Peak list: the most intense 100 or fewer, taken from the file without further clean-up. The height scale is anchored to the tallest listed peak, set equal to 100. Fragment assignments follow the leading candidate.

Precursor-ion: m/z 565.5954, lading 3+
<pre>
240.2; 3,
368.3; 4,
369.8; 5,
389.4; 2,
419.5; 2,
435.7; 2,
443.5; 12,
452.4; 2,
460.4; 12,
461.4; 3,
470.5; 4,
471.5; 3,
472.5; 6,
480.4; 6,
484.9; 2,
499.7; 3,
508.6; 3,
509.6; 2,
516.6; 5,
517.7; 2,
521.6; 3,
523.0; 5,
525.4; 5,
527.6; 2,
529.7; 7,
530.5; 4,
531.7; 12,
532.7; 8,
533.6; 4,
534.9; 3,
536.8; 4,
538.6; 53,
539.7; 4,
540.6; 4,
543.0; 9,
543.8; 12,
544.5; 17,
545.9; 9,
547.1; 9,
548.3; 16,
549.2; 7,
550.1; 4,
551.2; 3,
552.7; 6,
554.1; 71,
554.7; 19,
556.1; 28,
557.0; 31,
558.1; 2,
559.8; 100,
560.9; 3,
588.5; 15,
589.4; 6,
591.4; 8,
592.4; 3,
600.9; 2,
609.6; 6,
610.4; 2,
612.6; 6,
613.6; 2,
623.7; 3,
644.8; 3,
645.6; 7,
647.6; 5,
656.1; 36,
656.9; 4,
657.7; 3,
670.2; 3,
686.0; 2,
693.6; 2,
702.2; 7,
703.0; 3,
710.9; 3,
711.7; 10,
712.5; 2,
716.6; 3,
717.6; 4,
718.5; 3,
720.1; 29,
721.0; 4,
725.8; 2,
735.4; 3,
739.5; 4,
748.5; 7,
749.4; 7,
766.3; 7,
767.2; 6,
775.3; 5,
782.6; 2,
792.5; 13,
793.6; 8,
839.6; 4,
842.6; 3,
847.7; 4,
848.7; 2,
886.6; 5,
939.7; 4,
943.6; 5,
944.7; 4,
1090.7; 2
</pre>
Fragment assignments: 389.4 [y3], 460.4 [y4], 461.4 [y4 isotope], 543.8 [y9(2+)], 554.1 [b9(2+)], 559.8 [precursor-18(3+)], 588.5 [y5], 589.4 [y5 isotope], 591.4 [b5-18], 656.1 [y11(2+)], 720.1 [y12(2+)], 735.4 [y6], 792.5 [y7], 793.6 [y7 isotope], 939.7 [y8]
Proposed sequence: QQQSHFM[Oxidation]GFQANQK
Certainty: 99%
Molecular formula: C72H107N23O23S
Calculated mass: 1693.7631 Da
Explained intensity: 39%
Backbone bonds with an ion: 9 of 13
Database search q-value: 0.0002

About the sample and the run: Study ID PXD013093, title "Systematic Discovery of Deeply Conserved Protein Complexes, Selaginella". Organism: Selaginella moellendorffii. Sample details: run type: fraction series; material: green tissue; extract: native protein extract, size exclusion chromatography; fraction: SEC fraction 06. Proteins were proteolysed with trypsin. Mass spectrometer: Orbitrap Fusion Lumos. Fragment tolerance: 0.5 m/z.